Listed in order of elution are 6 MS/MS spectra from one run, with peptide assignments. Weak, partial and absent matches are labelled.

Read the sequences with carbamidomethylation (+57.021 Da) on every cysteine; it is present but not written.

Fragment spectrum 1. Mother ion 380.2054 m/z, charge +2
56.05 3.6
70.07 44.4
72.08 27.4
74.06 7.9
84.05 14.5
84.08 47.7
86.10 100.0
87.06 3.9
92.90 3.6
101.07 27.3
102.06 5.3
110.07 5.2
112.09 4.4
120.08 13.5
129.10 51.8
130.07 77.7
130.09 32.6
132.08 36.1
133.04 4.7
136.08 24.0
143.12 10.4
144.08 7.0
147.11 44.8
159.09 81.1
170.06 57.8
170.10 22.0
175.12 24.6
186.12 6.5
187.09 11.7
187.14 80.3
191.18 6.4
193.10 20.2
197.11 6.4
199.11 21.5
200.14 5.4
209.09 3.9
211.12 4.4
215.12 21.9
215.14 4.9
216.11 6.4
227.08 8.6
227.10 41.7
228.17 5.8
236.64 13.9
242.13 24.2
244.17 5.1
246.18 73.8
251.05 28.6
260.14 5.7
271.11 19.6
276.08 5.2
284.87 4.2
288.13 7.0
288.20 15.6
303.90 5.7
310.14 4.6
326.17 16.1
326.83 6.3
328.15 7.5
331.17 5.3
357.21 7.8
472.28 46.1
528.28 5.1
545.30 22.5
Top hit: unknown

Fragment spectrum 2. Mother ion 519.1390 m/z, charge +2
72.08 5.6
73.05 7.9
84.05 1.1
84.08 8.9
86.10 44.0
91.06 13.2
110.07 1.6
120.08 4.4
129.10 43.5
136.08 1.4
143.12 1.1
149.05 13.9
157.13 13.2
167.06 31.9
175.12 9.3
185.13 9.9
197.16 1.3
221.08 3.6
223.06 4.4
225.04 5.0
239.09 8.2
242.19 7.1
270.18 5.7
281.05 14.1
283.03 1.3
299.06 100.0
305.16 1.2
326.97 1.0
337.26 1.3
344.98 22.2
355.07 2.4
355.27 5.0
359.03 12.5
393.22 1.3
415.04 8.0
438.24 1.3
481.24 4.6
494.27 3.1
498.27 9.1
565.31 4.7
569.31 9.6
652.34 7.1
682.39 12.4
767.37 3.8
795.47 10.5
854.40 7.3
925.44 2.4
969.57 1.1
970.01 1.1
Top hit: no reliable match
Some peaks fit a peptide that may have been co-isolated: IKIIAPPER, charge 2, m/z 518.83; its peaks: y1 175.12, b2 242.19, b3 355.27, y4 498.27, y5 569.31, y6 682.39, y7 795.47

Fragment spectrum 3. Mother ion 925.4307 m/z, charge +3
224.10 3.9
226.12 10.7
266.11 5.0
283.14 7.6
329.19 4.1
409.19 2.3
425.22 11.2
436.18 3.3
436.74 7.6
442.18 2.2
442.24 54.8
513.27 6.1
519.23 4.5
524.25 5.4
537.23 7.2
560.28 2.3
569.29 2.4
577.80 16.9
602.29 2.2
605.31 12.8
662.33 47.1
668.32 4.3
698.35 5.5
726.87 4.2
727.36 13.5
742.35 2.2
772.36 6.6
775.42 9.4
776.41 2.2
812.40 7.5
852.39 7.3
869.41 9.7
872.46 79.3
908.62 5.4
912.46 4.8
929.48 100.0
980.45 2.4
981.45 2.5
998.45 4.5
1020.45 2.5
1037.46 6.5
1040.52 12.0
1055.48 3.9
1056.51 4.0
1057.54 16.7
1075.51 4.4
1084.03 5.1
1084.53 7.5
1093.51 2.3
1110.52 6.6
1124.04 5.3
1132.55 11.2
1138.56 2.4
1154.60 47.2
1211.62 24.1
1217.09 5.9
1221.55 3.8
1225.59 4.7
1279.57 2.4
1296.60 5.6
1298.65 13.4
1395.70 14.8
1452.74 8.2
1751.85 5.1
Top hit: no peptide assigned

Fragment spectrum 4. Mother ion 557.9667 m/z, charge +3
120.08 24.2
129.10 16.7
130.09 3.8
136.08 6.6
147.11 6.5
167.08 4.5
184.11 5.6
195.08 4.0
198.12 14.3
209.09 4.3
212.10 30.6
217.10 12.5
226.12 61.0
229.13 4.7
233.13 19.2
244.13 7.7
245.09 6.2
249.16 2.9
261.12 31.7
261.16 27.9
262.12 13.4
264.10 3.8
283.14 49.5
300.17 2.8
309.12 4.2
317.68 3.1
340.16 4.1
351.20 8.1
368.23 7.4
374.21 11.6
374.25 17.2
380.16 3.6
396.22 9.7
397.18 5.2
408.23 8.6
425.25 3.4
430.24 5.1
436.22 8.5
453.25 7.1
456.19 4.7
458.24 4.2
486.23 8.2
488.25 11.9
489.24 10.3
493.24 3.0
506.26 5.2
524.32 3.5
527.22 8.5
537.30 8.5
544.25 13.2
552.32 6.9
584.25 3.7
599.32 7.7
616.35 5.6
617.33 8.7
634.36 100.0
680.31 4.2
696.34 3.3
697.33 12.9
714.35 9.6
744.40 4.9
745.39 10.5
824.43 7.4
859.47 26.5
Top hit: FNPNAIGVPQPYLNK, confident
Error: +0.1 ppm | Backbone bonds with an ion: 8 of 14 | Protein's organism: Homo sapiens
Peak identities:
120.08 → F immonium
129.10 → y1-H2O
130.09 → y1-NH3
136.08 → Y immonium
147.11 → y1
184.11 → int(NP-CO)
198.12 → int(PQ-CO)
212.10 → int(NP)
226.12 → int(PQ)
233.13 → int(PY-CO)
244.13 → y2-NH3
245.09 → b2-NH3
261.12 → int(PY)
261.16 → y2
262.12 → b2
283.14 → int(PNA)
317.68 → y5^2
374.21 → int(PYL)
396.22 → int(PNAI)
397.18 → int(NPNA)
430.24 → y7^2
453.25 → int(PNAIG)
456.19 → b4-NH3
486.23 → int(PQPY)
488.25 → int(PYLN)
527.22 → b5-NH3
537.30 → y4
544.25 → b5
552.32 → int(PNAIGV)
599.32 → int(PQPYL)
617.33 → y5-NH3
634.36 → y5
696.34 → b7-H2O
697.33 → b7-NH3
714.35 → b7
745.39 → y6-NH3
859.47 → y7

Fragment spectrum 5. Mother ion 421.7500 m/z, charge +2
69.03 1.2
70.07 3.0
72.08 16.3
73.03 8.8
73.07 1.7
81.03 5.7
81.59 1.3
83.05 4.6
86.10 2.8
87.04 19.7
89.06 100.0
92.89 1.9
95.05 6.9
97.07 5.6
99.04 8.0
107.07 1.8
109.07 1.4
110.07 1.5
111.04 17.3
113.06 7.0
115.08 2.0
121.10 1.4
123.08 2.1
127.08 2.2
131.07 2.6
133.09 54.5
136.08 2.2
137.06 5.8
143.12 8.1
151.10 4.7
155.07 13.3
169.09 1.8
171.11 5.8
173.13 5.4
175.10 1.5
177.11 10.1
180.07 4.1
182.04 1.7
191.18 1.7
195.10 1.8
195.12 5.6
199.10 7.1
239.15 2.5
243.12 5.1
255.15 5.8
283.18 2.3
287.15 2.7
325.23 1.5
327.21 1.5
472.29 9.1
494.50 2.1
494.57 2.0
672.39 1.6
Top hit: no reliable match

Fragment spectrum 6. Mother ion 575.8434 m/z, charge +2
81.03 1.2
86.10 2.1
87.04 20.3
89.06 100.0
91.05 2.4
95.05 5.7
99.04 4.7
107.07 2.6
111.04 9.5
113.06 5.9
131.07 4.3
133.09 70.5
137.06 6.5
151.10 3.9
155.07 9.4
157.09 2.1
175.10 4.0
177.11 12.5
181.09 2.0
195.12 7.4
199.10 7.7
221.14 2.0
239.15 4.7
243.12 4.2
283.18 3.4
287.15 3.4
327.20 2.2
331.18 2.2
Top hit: not identified

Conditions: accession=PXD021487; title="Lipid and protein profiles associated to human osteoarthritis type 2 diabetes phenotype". Species: Homo sapiens. Human articular cartilage from osteoarthritis patients with or without type 2 diabetes was profiled to find protein (and lipid) differences linked to the metabolic osteoarthritis/diabetes phenotype. The proteomic part uses label-free shotgun LC-MS/MS of cartilage digests. Conditions of this sample: material: cartilage; clinical group: osteoarthritis. Peptides were generated by digestion with trypsin. Acquisition details: instrument Q Exactive, fragmentation HCD.